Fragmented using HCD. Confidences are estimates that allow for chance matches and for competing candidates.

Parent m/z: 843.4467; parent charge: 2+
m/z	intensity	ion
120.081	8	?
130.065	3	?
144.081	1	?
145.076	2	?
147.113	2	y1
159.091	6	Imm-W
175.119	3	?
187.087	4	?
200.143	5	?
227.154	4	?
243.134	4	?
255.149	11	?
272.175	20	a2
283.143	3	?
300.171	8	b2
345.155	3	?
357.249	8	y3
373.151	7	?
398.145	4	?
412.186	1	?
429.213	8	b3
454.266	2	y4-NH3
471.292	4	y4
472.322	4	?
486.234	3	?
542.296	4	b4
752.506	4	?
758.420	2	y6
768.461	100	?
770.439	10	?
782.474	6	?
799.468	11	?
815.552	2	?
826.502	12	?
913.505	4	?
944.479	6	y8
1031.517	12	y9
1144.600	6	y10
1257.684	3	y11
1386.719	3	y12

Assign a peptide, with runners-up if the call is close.
WIELLSGETWNPLK (confidence 99%)

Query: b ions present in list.
b2, b3 and b4.

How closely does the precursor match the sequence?
The error is -2.1 ppm relative to the theoretical m/z of 843.4485.